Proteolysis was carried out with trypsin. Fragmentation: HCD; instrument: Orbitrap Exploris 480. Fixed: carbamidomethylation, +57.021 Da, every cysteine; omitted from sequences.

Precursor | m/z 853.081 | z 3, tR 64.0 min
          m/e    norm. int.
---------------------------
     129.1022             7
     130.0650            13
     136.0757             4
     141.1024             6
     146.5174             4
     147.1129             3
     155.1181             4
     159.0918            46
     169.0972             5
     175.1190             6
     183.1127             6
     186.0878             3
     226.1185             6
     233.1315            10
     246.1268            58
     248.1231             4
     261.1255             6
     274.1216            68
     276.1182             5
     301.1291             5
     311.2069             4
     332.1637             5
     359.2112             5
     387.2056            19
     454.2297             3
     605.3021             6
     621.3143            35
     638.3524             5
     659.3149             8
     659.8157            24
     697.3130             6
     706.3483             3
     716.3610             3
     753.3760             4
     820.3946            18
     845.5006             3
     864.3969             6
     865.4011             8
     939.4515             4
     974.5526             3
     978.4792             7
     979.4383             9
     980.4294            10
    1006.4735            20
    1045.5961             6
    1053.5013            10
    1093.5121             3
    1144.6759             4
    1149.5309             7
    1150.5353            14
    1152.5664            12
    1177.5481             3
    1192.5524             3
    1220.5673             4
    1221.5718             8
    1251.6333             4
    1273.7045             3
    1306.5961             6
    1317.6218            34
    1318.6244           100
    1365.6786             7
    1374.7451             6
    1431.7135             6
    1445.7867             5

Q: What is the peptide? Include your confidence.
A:
* RADYVTNWWNVVNWDYAEKK: 99%

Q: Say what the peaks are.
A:
y1 +K	147.1129
y5	638.3524
y6 +D	753.3760
y7 +W	939.4515
y8 +N	1053.5013
y9 +V	1152.5664
y10 +V	1251.6333
y11 +N	1365.6786
b5	605.3021
b6 +T	706.3483
b7 +N	820.3946
b8 +W	1006.4735
b9 +W	1192.5524
b10 +N	1306.5961
y1-H2O	129.1022
a8	978.4792
immonium Y	136.0757
immonium W	159.0918
Likely interfering peptide: CLIPAGIDQDPYWR (2+, m/z 852.42): y1 175.1190, b2 274.1216, b3 387.2056, y4 621.3143, y6 864.3969, y9 1149.5309, y10 1220.5673, y11 1317.6218